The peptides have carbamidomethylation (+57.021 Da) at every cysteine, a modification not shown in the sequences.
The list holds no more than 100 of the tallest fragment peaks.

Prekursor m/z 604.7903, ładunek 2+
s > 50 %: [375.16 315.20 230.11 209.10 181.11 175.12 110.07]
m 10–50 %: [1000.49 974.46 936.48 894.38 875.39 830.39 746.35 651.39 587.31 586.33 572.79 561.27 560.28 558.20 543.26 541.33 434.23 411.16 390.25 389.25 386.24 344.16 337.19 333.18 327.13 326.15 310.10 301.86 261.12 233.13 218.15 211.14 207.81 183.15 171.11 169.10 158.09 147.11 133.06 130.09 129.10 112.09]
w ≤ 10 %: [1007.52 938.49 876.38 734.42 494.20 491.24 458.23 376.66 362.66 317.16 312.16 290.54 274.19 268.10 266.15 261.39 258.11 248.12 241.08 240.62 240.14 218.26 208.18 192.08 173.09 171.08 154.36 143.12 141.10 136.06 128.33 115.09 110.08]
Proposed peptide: HASDM(+15.99)PPAAPAK (0.99)
PTMs: oxidation on M5
Molecular formula: C51H81N15O17S
Calculated mass: 1207.5656 Da
Error: +0.4 ppm
Bond coverage: 8 of 11
Precursor neutral mass: 1207.566 Da
Stretches of unproven order: H1-A2, S3-D4
Peaks accounted for: H immonium (110.07) | y1-H2O (129.10) | y1-NH3 (130.09) | y1 (147.11) | a2 (181.11) | b2 (209.10) | y2 (218.15) | int PAA (240.14) | int PPA (266.15) | y3 (315.20) | int PPAA (337.19) | b7^2 (376.66) | y4 (386.24) | b4 (411.16) | b5 (558.20) | y7 (651.39) | y8-CH4SO (734.42) | b9-CH4SO (830.39) | b9-H2O (876.38) | b9 (894.38) | y10-CH4SO (936.48) | y10 (1000.49) | y11-CH4SO (1007.52)

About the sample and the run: Digest: trypsin. The mass spectrometer used was Q Exactive, with HCD as the fragmentation method.